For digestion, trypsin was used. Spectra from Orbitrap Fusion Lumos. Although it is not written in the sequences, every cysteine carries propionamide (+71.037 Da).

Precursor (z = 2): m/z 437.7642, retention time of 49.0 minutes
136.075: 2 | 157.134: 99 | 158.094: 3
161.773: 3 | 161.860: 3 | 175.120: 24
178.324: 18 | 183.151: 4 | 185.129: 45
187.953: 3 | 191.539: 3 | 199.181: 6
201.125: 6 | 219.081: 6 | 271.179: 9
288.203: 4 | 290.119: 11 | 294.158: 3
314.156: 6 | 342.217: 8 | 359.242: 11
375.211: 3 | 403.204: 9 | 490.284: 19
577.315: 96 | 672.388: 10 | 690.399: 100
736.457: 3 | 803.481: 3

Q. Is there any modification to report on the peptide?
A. No, none to report.

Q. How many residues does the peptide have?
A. The peptide has 8 residues.

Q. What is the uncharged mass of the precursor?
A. Result 873.514 Da; calc: (m/z − 1.00728) × 2.

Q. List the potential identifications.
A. {"ALLSMAIR": "99%"}

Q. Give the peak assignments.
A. {"a2": 157.13, "y1-NH3": 158.09, "y1": 175.12, "b2": 185.13, "internal LS": 201.13, "internal SM": 219.08, "y2-NH3": 271.18, "y2": 288.20, "internal SMA": 290.12, "y3-NH3": 342.22, "y3": 359.24, "internal LSMA": 403.20, "y4": 490.28, "y5": 577.32, "y6-H2O": 672.39, "y6": 690.40, "y7": 803.48}